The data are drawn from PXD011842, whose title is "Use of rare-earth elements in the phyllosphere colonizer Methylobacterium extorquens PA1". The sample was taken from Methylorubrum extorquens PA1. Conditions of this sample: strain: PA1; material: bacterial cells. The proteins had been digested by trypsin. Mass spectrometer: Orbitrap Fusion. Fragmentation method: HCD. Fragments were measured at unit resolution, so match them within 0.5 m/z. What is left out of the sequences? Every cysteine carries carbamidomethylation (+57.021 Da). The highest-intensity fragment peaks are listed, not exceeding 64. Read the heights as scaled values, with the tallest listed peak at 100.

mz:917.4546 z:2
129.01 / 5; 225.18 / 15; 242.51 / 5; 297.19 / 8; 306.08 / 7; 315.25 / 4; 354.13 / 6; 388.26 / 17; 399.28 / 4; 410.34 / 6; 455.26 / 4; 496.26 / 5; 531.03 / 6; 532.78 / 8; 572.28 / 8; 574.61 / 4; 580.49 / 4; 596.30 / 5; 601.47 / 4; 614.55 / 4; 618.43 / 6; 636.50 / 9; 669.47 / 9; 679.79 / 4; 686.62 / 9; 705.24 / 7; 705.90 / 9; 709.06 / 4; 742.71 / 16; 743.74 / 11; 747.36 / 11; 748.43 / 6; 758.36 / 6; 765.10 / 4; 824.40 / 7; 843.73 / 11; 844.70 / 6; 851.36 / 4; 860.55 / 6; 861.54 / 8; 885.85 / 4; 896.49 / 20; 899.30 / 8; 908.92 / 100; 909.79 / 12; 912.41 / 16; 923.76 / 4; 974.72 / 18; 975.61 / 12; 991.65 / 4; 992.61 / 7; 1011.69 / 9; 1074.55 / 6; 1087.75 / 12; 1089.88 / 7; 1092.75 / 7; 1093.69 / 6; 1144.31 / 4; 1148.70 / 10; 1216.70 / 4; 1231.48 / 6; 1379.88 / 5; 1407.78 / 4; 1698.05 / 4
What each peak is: 388.26 y4; 574.61 y6; 742.71 y8; 843.73 y9; 974.72 y10; 1087.75 y11; 1216.70 y12; 1379.88 y13; 225.18 b2; 354.13 b3; 455.26 b4; 618.43 b5; 747.36 b6; 860.55 b7; 991.65 b8; 1092.75 b9; 1074.55 b9-H2O; 908.92 parent-H2O++; 748.43 b6 isotope; 844.70 y9 isotope; 975.61 y10 isotope; 1093.69 b9 isotope
Sequence: HSETYEIMTPASVGLAK (99%)
Precursor mass error: -1.7 ppm | Backbone bonds with an ion: 10 of 16 | Protein: 2-isopropylmalate synthase (leuA, A0A2N9AQT8) | Taxon: Methylorubrum extorquens | Precursor neutral mass: 1832.895 Da | Residues whose order the peaks leave open: H1-S2, P10-A11, S12-V13, G14-K17